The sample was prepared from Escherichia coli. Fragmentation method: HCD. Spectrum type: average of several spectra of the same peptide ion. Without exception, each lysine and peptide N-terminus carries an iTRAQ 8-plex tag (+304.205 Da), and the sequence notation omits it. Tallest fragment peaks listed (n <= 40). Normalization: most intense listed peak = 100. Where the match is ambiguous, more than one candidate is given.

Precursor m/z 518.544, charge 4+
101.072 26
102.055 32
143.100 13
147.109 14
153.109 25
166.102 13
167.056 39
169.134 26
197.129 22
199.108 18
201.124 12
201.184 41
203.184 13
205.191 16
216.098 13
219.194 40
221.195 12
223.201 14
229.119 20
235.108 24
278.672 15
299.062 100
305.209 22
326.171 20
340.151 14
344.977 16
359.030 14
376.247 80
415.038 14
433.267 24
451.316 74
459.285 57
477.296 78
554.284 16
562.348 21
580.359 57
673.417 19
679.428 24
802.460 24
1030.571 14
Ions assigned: Q immonium = 101.072, E immonium = 102.055, cleaved tag = 305.209, int. PVE = 326.171, b1 = 376.247, y1 = 451.316, b2-H2O = 459.285, b2 = 477.296, int. PVELD = 554.284, y2-H2O = 562.348, y2 = 580.359, b4 = 673.417, y3 = 679.428, b5 = 802.460, b7 = 1030.571
Match: ATPVELDFSQVEK
Estimated probability: 99%
Alternative assignments: none
Mods: only the fixed ones
Elemental formula: C79[13C]14H151N21[15N]2O29
Calculated mass: 2070.1458 Da
Source protein: Transcription termination/antitermination protein NusG (nusG, P0AFG0)
Position in protein: 168-180